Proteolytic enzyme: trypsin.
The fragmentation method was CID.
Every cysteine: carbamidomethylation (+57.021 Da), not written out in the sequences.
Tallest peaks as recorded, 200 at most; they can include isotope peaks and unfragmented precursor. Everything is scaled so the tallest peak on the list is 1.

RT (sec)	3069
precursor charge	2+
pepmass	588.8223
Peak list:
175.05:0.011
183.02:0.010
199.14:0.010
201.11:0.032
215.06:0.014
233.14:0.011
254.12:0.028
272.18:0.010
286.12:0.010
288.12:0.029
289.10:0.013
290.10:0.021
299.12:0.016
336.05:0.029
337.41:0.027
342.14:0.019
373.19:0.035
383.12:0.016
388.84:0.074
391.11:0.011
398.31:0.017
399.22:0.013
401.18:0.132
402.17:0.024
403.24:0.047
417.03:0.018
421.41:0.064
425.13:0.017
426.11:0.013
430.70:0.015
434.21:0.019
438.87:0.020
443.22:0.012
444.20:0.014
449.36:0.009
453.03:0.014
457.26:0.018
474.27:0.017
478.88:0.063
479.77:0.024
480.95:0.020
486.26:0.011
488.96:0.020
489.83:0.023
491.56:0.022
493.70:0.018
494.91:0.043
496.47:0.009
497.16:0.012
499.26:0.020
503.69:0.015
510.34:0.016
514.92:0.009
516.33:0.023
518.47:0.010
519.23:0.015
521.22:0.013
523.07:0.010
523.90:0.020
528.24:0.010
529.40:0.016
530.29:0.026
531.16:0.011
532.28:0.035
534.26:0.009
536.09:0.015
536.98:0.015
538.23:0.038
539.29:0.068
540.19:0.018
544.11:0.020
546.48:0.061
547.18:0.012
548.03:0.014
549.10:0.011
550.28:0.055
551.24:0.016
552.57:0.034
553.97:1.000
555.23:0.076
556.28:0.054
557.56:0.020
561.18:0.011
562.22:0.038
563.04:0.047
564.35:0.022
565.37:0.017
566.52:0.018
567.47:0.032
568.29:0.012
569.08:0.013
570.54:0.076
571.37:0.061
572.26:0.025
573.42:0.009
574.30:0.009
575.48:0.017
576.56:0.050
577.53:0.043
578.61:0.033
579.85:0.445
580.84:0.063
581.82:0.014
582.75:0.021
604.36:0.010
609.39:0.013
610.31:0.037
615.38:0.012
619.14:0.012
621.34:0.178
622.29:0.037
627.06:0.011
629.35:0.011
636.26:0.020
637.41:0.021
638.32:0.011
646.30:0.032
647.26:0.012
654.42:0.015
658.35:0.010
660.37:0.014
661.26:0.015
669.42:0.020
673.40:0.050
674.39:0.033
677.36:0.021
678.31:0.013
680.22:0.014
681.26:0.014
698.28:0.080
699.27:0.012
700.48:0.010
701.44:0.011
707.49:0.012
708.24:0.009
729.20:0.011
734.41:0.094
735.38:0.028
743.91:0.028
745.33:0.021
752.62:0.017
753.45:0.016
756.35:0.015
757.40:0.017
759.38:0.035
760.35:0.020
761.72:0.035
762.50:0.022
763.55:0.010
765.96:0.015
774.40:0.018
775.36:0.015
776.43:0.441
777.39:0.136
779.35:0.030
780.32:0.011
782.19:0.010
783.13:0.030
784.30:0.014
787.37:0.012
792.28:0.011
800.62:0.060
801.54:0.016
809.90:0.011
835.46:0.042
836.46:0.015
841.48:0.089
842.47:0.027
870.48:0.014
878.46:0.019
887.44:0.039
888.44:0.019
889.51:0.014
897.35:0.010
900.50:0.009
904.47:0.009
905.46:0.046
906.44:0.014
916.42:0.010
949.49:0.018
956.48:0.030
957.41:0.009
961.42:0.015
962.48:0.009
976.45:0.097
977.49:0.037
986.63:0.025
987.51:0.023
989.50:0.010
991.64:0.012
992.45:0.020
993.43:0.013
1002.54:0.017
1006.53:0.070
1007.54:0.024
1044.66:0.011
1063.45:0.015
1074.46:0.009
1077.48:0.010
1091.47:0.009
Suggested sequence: VAGNTIAFLDR
Posterior probability: 0.90
Chemical formula: C52H85N15O16
Theoretical neutral mass: 1175.6299 Da
Error: +0.1 ppm
Matched intensity: 12%
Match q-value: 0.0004
Residues whose order the peaks leave open: L9-D10
Annotated peaks:
403.24,y3
550.28,y4
621.34,y5
734.41,y6
835.46,y7
949.49,y8
1006.53,y9
539.29,y10++
443.22,b5
774.40,b8
1002.54,b10
532.28,y4-H2O
989.50,y9-NH3
530.29,y10-H2O++
610.31,b7-NH3
757.40,b8-NH3
870.48,b9-NH3
836.46,y7 iso1
1007.54,y9 iso1